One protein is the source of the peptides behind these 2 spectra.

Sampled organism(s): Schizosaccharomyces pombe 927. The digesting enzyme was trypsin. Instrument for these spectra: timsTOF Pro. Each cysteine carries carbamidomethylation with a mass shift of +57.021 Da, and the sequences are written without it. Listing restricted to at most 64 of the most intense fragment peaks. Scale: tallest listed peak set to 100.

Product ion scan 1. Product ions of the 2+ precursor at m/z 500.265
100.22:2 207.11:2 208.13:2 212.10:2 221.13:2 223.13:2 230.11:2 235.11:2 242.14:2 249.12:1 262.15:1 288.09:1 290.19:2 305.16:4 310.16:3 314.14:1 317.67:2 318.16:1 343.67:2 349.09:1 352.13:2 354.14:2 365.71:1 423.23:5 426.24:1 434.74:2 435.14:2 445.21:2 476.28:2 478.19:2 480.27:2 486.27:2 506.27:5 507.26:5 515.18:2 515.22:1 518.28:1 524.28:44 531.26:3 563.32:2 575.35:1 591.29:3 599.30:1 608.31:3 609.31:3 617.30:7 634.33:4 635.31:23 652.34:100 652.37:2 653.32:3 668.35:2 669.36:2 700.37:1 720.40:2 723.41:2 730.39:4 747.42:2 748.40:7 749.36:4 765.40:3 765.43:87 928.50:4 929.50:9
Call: AYLQTTFR
Match confidence: high
Peaks accounted for:
y5 652.34
y6 765.43
y4 524.28
y5-NH3 635.31
y6-NH3 748.40
y4-H2O 506.27
y4-NH3 507.26
y3 423.23
y5-H2O 634.33
y2-NH3 305.16
y7 928.50
a2 207.11
int(QT-H2O) 212.10
y5-H2O^2+ 317.67
y6-H2O 747.42
b2 235.11
int(QT) 230.11
int(TF) 249.12
y5-NH3^2+ 318.16

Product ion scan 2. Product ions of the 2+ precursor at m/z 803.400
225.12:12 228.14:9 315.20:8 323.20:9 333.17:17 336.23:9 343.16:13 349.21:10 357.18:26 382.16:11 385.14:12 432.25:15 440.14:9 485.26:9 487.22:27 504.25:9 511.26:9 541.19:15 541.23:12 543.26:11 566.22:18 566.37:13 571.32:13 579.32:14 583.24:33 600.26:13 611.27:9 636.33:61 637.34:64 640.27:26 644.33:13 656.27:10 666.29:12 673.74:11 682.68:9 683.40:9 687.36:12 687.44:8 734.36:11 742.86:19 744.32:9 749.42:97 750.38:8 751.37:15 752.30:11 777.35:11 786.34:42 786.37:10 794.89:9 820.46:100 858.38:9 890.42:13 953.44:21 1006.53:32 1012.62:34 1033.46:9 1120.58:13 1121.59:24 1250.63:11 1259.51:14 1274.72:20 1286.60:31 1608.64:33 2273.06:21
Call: NLEENWAIGFVEGK
Match confidence: high
Peaks accounted for:
y8 820.46
y7 749.42
y6 636.33
b6 786.34
b5-NH3 583.24
y9 1006.53
b3 357.18
b8-NH3 953.44
y3 333.17
y4 432.25
y5 579.32
y10 1120.58
b5 600.26
precursor-NH3^2+ 794.89

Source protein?
Protein OS-9 homolog (yos9, Q9UTC8).

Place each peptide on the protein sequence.
NLEENWAIGFVEGK (182-195), AYLQTTFR (196-203).

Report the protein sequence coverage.
Of the 310 residues in the protein, the peptides cover 22, or 7%.